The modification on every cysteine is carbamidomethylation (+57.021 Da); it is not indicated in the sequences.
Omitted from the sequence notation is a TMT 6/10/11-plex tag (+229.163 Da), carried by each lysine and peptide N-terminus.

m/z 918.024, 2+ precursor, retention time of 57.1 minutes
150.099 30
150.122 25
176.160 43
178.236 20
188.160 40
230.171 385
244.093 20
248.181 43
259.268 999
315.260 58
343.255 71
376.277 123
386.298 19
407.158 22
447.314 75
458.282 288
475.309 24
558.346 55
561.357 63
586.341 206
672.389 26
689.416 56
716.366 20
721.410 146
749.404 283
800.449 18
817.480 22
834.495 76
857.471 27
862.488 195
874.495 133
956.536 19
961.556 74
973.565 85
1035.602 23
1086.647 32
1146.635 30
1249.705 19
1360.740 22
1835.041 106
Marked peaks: y1 +K 376.28, y2 +A 447.31, y3 +N 561.36, y4 +Q 689.42, y5 +Q 817.48, y6 +G 874.50, y7 +V 973.57, y8 +I 1086.65, y9 +Y 1249.71, b1 +L 343.26, b2 +D 458.28, b3 +Q 586.34, b4 +Y 749.40, b5 +I 862.49, b6 +V 961.56, b8 +GQ 1146.64, y4-17 672.39, y5-17 800.45, y6-17 857.47, y7-17 956.54, y10-17 1360.74, a1 315.26, a3 558.35, a4 721.41, a5 834.50, parent 1835.04, DQ internal 244.09, DQY internal 407.16, cleaved tag 230.17
Assignment: LDQYIVGQQNAK
Confidence: 99%
PTMs: only the fixed ones | Elemental formula: C76[13C]8H137N19[15N]2O24 | Intensity explained: 68% | Backbone bonds with an ion: 11 of 11 | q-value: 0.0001 | Source protein: ATP-dependent protease ATPase subunit ClpY (clpY, P39778) | Position in protein: 15-26 | Measured neutral mass: 1834.033 Da | Order not shown by the fragments: none

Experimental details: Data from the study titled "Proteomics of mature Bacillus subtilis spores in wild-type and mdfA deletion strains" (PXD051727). The sample comes from Bacillus subtilis PY79. The peptides result from digestion with trypsin. Analysis was carried out on Orbitrap Fusion.